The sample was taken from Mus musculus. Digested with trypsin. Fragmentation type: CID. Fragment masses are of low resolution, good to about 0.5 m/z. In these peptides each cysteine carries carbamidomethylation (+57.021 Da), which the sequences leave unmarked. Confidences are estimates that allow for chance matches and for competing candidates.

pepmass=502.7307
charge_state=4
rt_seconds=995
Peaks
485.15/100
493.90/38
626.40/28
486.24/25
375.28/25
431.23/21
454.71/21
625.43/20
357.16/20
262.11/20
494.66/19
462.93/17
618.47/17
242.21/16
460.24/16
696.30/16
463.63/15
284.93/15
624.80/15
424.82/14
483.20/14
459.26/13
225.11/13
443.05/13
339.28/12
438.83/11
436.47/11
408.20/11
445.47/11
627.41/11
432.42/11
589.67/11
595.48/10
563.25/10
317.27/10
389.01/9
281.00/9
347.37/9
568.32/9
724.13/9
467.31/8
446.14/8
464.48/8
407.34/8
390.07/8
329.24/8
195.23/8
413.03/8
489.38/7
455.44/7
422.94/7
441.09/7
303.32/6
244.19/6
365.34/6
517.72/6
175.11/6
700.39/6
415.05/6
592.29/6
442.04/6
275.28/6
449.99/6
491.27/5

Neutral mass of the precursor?
2006.894 Da, which is the difference m/z − 1.00728 multiplied by 4.

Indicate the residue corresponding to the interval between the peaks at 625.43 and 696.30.
Measured gap 70.87 versus residue mass 71.04: a match to alanine (A).

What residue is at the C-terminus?
R = arginine.

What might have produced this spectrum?
HSGSGHGHGQGQGQAGHQQR [very strong, 99%]

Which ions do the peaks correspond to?
175.11 → y1 +R
303.32 → y2 +Q
431.23 → y3 +Q
568.32 → y4 +H
625.43 → y5 +G
696.30 → y6 +A
626.40 → y12 2+
225.11 → b2 +HS
563.25 → b6